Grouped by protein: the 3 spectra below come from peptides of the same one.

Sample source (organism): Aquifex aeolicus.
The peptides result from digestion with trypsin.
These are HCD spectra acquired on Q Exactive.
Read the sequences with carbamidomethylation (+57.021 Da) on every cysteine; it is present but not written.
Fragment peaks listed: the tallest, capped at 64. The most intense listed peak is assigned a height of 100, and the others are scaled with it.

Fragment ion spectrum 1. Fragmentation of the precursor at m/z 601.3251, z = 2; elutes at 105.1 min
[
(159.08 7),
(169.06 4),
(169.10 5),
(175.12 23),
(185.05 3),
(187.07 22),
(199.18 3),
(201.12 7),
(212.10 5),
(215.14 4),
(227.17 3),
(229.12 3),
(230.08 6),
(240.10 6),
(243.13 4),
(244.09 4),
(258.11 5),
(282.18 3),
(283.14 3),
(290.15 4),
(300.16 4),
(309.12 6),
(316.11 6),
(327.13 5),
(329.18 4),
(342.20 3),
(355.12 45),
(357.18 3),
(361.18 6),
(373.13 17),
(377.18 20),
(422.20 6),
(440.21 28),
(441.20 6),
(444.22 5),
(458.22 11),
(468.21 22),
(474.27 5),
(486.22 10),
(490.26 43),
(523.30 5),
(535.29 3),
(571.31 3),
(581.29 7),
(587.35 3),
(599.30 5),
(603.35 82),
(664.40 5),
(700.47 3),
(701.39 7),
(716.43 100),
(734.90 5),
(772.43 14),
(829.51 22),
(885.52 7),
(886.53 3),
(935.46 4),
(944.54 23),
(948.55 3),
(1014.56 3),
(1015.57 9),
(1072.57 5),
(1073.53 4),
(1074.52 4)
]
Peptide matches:
1. EGADIIILSDR - 0.99
Identified fragments: a2 = 159.08; b2-H2O = 169.06; y1 = 175.12; b2 = 187.07; int. II-CO = 199.18; int. LS = 201.12; int. II = 227.17; int. DI = 229.12; b3-H2O = 240.10; int. GAD = 244.09; b3 = 258.11; y2 = 290.15; int. ADI = 300.16; int. DII = 342.20; b4-H2O = 355.12; int. GADI = 357.18; b4 = 373.13; y3 = 377.18; a5 = 458.22; b5-H2O = 468.21; b5 = 486.22; y4 = 490.26; a6 = 571.31; b6-H2O = 581.29; b6 = 599.30; y5 = 603.35; y6 = 716.43; y7 = 829.51; y8 = 944.54; y9 = 1015.57

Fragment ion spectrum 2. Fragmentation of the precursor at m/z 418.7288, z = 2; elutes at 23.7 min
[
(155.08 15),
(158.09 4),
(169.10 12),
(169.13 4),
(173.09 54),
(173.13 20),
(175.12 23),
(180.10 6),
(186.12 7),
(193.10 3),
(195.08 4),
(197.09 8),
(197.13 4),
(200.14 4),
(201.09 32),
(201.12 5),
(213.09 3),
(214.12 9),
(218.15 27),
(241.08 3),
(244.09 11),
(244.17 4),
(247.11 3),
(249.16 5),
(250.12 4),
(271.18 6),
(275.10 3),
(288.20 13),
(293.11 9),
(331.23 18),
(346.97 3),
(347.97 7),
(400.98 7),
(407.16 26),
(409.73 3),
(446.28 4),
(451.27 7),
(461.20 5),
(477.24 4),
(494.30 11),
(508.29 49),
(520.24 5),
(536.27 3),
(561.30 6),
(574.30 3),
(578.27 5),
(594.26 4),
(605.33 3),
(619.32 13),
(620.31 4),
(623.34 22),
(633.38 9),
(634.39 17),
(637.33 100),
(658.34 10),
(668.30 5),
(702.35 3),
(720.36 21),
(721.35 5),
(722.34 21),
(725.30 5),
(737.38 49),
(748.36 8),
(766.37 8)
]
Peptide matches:
1. VNEYIAK - 0.99
Identified fragments: a2 = 186.12; b2-NH3 = 197.09; y2-H2O = 200.14; y2-NH3 = 201.12; b2 = 214.12; y2 = 218.15; y3 = 331.23; int. NEY = 407.16; y4 = 494.30; int. NEYI = 520.24; y5-H2O = 605.33; y5 = 623.34; y6-NH3 = 720.36; y6 = 737.38
Probable second peptide in the scan: AEEGYIR, 2+, precursor 419.21. Ions: y1 = 175.12; b2 = 201.09; y2 = 288.20; y3 = 451.27; y4 = 508.29; y5 = 637.33; y6 = 766.37

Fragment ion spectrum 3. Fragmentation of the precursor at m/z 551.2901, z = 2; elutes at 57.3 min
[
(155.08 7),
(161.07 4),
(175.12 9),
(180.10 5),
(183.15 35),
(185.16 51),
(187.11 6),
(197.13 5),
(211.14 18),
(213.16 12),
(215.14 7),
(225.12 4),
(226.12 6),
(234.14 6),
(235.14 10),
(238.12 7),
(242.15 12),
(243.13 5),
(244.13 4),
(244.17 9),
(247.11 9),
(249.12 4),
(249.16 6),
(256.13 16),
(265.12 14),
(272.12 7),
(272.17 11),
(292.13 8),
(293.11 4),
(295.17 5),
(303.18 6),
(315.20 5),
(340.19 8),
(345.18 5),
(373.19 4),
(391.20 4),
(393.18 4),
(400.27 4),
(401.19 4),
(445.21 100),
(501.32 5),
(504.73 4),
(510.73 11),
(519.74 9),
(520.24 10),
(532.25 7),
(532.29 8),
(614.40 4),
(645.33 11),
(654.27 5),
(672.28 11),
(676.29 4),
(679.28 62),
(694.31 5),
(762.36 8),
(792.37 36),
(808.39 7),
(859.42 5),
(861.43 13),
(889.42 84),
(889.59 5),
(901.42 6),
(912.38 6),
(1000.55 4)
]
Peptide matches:
1. VIPLEQCSR - 0.95
Identified fragments: y1 = 175.12; int. IP-CO = 183.15; a2 = 185.16; int. IP = 211.14; b2 = 213.16; int. LE-CO = 215.14; int. LE-H2O = 225.12; int. LE = 243.13; int. PLE = 340.19; y7(2+) = 445.21; y5 = 679.28; y6 = 792.37; y7 = 889.42

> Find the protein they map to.
Glutamate synthase [NADPH] large chain (gltB, O67512).

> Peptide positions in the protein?
EGADIIILSDR (621-631), VNEYIAK (964-970), VIPLEQCSR (1468-1476).

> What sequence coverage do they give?
The peptides cover 27 of the 1493 residues, i.e. 2%.